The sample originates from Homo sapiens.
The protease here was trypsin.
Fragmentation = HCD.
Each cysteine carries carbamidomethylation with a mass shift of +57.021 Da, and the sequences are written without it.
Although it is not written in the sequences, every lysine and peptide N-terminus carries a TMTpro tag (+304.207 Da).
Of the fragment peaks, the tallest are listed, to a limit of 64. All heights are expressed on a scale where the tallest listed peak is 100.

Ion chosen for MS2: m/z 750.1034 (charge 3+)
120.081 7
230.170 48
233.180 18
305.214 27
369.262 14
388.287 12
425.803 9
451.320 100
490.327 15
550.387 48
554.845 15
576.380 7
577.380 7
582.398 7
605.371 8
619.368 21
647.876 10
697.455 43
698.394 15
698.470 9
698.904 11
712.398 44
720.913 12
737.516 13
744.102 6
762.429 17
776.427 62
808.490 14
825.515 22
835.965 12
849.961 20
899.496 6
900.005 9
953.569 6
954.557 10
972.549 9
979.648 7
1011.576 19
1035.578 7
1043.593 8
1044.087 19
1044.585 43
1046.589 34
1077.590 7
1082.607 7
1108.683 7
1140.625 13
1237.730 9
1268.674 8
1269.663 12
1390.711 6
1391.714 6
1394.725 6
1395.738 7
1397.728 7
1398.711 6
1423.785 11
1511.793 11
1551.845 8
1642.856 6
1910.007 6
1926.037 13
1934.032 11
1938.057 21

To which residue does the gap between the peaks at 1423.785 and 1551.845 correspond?
The residue matching the gap of 128.060 is glutamine (Q), residue mass 128.059.

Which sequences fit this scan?
1) KLEEEGEQFVK [99%]

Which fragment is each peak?
120.081 -> F immonium, 305.214 -> intact tag, 369.262 -> b(1)²⁺, 425.803 -> b(2)²⁺, 451.320 -> y(1), 490.327 -> b(3)²⁺, 550.387 -> y(2), 554.845 -> b(4)²⁺, 619.368 -> b(5)²⁺, 647.876 -> b(6)²⁺, 697.455 -> y(3), 712.398 -> b(7)²⁺, 737.516 -> b(1), 744.102 -> prec-H2O³⁺, 776.427 -> b(8)²⁺, 808.490 -> y(4)-NH3, 825.515 -> y(4), 849.961 -> b(9)²⁺, 899.496 -> b(10)²⁺, 900.005 -> b(10)²⁺ isotope, 954.557 -> y(5), 979.648 -> b(3), 1011.576 -> y(6), 1108.683 -> b(4), 1140.625 -> y(7), 1237.730 -> b(5), 1269.663 -> y(8), 1398.711 -> y(9), 1423.785 -> b(7), 1511.793 -> y(10), 1551.845 -> b(8)